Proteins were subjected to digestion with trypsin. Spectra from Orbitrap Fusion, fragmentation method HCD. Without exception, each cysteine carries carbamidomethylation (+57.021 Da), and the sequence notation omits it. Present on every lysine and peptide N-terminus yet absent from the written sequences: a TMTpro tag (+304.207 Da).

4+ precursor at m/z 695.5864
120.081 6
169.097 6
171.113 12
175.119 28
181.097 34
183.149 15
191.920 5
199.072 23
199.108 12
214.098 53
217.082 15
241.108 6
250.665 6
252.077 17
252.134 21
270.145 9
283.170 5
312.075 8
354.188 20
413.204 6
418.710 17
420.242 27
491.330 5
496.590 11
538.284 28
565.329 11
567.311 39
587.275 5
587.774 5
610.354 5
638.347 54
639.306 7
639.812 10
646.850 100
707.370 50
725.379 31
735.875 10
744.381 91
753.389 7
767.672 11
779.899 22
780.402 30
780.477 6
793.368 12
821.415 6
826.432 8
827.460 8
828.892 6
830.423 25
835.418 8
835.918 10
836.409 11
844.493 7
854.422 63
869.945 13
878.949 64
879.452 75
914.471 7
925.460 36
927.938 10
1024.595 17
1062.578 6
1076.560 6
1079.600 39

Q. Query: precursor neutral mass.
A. Subtract 1.00728 from the m/z and multiply the result by 4: 2778.316 Da.

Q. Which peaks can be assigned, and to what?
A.
- y13-H3PO4++, 744.381
- y16-H3PO4++ isotope, 879.452
- y16-H3PO4++, 878.949
- b5, 854.422
- b3, 638.347
- b4-H2O, 707.370
- b2, 567.311
- b6, 925.460
- PT-H2O internal, 181.097
- b4, 725.379
- y14-H3PO4++ isotope, 780.402
- y1, 175.119
- y9-H3PO4++, 538.284
- b1, 420.242
- y15-H3PO4++, 830.423
- SE-H2O internal, 199.072
- y14-H3PO4++, 779.899
- APT-H2O internal, 252.134
- SE internal, 217.082
- y13++, 793.368
- PT internal, 199.108
- PT-CO internal, 171.113
- y4, 565.329
- b5-H2O, 836.409
- y16++, 927.938
- APT internal, 270.145
- a5, 826.432
- y17-H3PO4++, 914.471
- y7-H3PO4, 844.493
- PLSD internal, 413.204
- Imm-F, 120.081
- AP internal, 169.097
- y14++, 828.892
- a3, 610.354
- y9++ isotope, 587.774
- y4++, 283.170
- y9++, 587.275

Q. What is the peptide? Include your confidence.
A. DFASEAPTAPLSDACPLS[+79.9663]PHRR
ID confidence: 99%
Not ruled out: none

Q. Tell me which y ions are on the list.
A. y1, y4, y9, y13, y14 and y16.

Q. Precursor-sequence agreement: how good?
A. A theoretical m/z of 695.5853 puts the error at +1.6 ppm.